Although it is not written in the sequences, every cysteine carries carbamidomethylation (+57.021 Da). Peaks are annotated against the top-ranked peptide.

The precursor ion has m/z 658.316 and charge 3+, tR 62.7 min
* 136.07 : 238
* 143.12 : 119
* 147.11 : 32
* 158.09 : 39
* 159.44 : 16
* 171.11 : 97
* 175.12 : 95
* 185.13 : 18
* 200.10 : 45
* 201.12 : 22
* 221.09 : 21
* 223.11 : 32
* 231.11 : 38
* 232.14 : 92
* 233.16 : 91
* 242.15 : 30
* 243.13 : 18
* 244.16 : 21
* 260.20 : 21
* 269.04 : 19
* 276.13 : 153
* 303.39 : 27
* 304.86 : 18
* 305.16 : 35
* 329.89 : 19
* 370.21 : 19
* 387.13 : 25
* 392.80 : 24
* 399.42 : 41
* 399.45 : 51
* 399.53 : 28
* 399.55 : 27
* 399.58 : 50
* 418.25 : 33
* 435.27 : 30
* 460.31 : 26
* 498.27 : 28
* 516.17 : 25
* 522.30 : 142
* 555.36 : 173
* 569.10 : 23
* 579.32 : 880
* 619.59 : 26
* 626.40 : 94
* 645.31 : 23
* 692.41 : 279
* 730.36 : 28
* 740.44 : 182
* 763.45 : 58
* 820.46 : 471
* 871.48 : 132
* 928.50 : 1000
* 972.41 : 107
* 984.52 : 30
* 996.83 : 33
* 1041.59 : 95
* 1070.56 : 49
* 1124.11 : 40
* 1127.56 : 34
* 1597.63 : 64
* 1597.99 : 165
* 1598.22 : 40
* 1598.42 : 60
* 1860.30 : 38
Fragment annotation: 175.12 = y1 +R | 435.27 = y3 +IF | 522.30 = y4 +S | 579.32 = y5 +G | 692.41 = y6 +L | 763.45 = y7 +A | 820.46 = y8 +G | 1070.56 = y10 +SY | 171.11 = b2 +AV | 242.15 = b3 +A | 370.21 = b4 +Q | 498.27 = b5 +Q | 645.31 = b6 +M(ox) | 158.09 = y1-NH3 | 305.16 = y2-NH3 | 418.25 = y3-NH3 | 972.41 = b9-H2O | 143.12 = a2 | 185.13 = int(AL) | 200.10 = int(AQ) | 201.12 = int(SI) | 221.09 = int(YG) | 136.07 = Imm-Y
Matches:
1. AVAQQM(ox)EESYGALGSIFR, 99%
Modified residues: oxidation on M6
Calculated mass: 1971.9360 Da
Cleavages seen: 13 of 17
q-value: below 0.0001
Protein: Putative cytosolic purine 5-nucleotidase (A0A3Q0KP95)
Neutral mass: 1971.926 Da
Order not shown by the fragments: A1-V2, S9-Y10, I16-F17
Likely interfering peptide: GAFIGMNAPLIGR, 2+, precursor 658.86. Ions: 232.14 = y2 | 276.13 = b3 | 555.36 = y5 | 626.40 = y6 | 740.44 = y7 | 871.48 = y8 | 928.50 = y9 | 1041.59 = y10

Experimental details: organism=Schistosoma mansoni. Recorded for this sample: material: esophageal fragment of adult worm; time: adult, 45 days after mouse infection. Proteins were cut into peptides with trypsin. Instrument | Q Exactive HF.